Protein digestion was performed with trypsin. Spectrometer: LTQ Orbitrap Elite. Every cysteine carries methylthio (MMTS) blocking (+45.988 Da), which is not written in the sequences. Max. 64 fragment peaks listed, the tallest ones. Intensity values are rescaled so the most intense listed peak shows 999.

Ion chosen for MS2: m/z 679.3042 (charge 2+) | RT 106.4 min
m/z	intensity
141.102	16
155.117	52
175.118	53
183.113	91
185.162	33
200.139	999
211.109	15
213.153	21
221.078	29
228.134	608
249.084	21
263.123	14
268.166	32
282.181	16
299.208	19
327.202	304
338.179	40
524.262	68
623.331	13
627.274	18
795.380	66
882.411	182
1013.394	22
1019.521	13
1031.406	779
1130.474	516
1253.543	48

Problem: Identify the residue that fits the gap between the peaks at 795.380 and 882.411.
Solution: Observed 87.031, residue mass 87.032, matched to serine (S).

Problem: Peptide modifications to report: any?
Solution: No.

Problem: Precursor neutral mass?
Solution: In daltons, 1356.594, from (m/z − 1.00728) × 2.

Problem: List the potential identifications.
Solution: NLVCSDGVWYR
Match confidence: near certain
Other possibilities: n/a

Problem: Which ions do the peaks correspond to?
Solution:
  175.12 y1
  200.14 a2
  211.11 b2-NH3
  228.13 b2
  299.21 a3
  327.20 b3
  338.18 y2
  524.26 y3
  623.33 y4
  795.38 y6
  882.41 y7
  1013.39 y8-H2O
  1031.41 y8
  1130.47 y9